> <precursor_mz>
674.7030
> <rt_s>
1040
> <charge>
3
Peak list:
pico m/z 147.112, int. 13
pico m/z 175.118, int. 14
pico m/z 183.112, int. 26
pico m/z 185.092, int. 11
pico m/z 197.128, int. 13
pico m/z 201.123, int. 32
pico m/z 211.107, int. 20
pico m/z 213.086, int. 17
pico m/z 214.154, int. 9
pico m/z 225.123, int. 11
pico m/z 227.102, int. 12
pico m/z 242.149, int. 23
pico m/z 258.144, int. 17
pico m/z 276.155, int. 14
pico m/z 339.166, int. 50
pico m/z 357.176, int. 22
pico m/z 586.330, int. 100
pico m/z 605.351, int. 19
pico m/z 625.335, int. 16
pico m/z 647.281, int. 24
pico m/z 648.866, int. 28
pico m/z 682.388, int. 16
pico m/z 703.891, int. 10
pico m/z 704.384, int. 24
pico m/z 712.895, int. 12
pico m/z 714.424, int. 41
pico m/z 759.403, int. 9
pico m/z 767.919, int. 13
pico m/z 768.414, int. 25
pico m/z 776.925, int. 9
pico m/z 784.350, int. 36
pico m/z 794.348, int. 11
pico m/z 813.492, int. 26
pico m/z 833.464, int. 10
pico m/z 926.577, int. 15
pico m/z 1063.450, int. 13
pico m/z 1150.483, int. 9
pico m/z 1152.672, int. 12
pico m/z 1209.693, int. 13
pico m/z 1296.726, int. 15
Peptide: EVQLQQSGPELVKPGAS(fo)VK
Estimated probability: 85%
Alternative assignments: other, 15%
Elemental formula: C88H148N24O30
Mass error: +3.9 ppm
Share of listed intensity explained: 64%
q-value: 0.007
Measured neutral mass: 2021.087 Da
Residues whose order the peaks leave open: E1-Q3, P9-E10, P14-V18
Peak assignments:
y(1)	147.112
a(2)	201.123
b(2)-H2O	211.107
internal PE	227.102
b(3)-H2O	339.166
b(3)	357.176
y(6)	586.330
y(12)^2+	605.351
y(13)^2+	648.866
y(14)-H2O^2+	703.891
y(14)-NH3^2+	704.384
y(14)^2+	712.895
y(7)	714.424
y(15)-H2O^2+	767.919
y(15)-NH3^2+	768.414
y(15)^2+	776.925
y(8)	813.492
y(16)^2+	833.464
y(9)	926.577
y(11)	1152.672
y(12)	1209.693
y(13)	1296.726

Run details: The sample derives from Mus musculus. Heart lysates in RIPA buffer immunoprecipitated with anti-DBT, anti-MCCA or IgG on protein G beads; tryptic peptides analysed label-free by nanoLC C18 on Q Exactive HF, positive ESI, data-dependent acquisition. Recorded for this sample: genotype: wild type; treatment: IgG control pull-down. Enzymatic digestion was performed using trypsin. The technique used to fragment the peptides was HCD.